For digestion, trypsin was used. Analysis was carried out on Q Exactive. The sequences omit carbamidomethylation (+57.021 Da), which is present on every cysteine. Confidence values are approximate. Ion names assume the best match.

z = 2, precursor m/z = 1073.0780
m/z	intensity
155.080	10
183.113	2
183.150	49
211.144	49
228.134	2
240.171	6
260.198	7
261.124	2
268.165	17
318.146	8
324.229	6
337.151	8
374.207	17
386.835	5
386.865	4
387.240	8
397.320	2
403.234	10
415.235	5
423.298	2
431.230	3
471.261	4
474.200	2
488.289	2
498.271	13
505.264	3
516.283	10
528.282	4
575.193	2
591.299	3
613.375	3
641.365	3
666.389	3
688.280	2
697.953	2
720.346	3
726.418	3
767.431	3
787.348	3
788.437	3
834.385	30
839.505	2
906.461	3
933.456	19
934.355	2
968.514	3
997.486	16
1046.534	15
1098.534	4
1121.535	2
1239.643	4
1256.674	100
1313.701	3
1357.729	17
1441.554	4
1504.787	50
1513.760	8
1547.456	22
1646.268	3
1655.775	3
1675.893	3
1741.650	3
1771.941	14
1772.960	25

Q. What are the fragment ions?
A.
y2	260.198
y5	591.299
y6	720.346
y7	834.385
y8	933.456
y9	1046.534
y11	1256.674
y12	1357.729
y13	1504.787
y16	1771.941
b2	211.144
b3	374.207
b4	471.261
b5	528.282
b6	641.365
b7	788.437
y11-NH3	1239.643
b9-H2O	968.514
a2	183.150
a6	613.375
internal PG	155.080
internal YP	261.124
internal PGI	268.165
internal YPG	318.146
internal PIL	324.229
internal PGIF	415.235
internal PILV	423.298
internal IYPG	431.230
internal PGIFT	516.283
y16 M+1	1772.960

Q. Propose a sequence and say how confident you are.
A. PIYPGIFTPILVNETDDIK (confidence 0.99)